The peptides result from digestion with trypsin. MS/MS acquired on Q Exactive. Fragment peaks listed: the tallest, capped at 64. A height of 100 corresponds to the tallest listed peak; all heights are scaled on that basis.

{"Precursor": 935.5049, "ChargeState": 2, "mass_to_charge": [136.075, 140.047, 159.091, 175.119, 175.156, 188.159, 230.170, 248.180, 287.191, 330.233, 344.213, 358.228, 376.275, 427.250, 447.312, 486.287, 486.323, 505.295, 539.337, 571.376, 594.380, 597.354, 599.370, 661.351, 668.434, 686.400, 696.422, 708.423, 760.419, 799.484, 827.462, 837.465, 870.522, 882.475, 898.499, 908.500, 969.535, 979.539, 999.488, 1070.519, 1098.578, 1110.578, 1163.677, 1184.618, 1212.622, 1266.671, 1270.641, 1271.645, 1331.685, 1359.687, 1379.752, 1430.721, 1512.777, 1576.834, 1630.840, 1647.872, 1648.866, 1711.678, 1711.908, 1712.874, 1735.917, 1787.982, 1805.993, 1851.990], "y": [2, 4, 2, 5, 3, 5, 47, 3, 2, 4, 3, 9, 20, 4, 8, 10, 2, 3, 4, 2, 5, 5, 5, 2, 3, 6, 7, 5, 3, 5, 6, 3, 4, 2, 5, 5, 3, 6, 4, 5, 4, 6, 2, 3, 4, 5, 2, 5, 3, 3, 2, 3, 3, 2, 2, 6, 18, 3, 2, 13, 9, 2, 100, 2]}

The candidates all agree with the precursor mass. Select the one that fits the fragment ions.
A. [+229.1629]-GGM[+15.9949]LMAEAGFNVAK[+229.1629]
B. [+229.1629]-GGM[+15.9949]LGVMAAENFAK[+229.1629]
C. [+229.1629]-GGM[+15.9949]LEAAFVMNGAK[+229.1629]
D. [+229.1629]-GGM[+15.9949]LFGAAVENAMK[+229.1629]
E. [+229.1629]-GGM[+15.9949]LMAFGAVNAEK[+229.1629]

[+229.1629]-GGM[+15.9949]LGVMAAENFAK[+229.1629], labeled B. Matched b and y ion counts: 6 for A, 14 for B, 6 for C, 5 for D and 5 for E.

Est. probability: 99%
Annotation:
| m/z | ion |
|---|---|
| 376.275 | y1 |
| 447.312 | y2 |
| 594.380 | y3 |
| 708.423 | y4 |
| 837.465 | y5 |
| 908.500 | y6 |
| 979.539 | y7 |
| 1110.578 | y8 |
| 1266.671 | y10 |
| 1379.752 | y11 |
| 287.191 | b1 |
| 344.213 | b2 |
| 661.351 | b5 |
| 760.419 | b6 |
| 427.250 | b3-CH4SO |
| 597.354 | b5-CH4SO |
| 696.422 | b6-CH4SO |
| 827.462 | b7-CH4SO |
| 898.499 | b8-CH4SO |
| 969.535 | b9-CH4SO |
| 1098.578 | b10-CH4SO |
| 1212.622 | b11-CH4SO |
| 1359.687 | b12-CH4SO |
| 1430.721 | b13-CH4SO |
| 230.170 | tag ion |